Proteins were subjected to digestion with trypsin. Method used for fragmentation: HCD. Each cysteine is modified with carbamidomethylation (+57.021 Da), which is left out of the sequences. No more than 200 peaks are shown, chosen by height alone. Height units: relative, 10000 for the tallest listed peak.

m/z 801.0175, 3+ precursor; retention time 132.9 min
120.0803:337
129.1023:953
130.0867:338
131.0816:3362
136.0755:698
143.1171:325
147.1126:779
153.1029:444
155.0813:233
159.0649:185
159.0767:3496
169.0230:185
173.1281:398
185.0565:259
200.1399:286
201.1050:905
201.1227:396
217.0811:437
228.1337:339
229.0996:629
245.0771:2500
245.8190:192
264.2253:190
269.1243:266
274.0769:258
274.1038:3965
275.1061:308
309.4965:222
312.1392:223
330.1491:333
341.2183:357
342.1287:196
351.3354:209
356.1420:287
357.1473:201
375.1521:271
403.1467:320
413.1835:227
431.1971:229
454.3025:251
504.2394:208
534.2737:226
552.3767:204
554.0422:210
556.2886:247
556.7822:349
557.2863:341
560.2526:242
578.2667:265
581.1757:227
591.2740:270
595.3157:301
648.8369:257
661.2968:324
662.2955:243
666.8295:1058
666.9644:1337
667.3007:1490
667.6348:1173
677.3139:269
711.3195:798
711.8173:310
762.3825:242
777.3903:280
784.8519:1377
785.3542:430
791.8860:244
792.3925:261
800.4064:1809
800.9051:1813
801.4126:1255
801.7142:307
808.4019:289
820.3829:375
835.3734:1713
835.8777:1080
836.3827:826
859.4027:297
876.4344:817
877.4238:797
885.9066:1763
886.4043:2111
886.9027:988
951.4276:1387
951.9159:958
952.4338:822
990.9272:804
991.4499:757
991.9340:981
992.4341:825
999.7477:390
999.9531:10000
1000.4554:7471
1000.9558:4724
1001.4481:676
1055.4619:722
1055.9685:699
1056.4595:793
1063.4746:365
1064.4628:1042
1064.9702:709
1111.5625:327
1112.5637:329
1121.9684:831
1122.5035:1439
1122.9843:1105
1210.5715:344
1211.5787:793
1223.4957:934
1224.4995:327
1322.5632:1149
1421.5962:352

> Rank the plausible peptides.
SADEPMTTFVVCNECGNRWK
Reliability: 0.99

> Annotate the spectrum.
147.1126 y1, 820.3829 y6, 1063.4746 y8, 1223.4957 y9, 1322.5632 y10, 711.3195 y11++, 784.8519 y12++, 835.3734 y13++, 885.9066 y14++, 951.4276 y15++, 999.9531 y16++, 1064.4628 y17++, 1121.9684 y18++, 159.0767 b2, 274.1038 b3, 403.1467 b4, 129.1023 y1-H2O, 130.0867 y1-NH3, 990.9272 y16-H2O++, 991.4499 y16-NH3++, 1055.4619 y17-H2O++, 131.0816 a2, 375.1521 a4, 201.1050 internal PM-CO, 217.0811 internal DE-CO, 229.0996 internal PM, 245.0771 internal DE, 312.1392 internal PMT-H2O, 330.1491 internal PMT, 342.1287 internal DEP, 431.1971 internal PMTT, 120.0803 imm. F, 275.1061 b3 iso1, 711.8173 y11++ iso1, 785.3542 y12++ iso1, 835.8777 y13++ iso1, 836.3827 y13++ iso2, 886.4043 y14++ iso1, 886.9027 y14++ iso2, 1000.4554 y16++ iso1, 1000.9558 y16++ iso2, 1055.9685 y17-H2O++ iso1, 1064.9702 y17++ iso1, 1224.4995 y9 iso1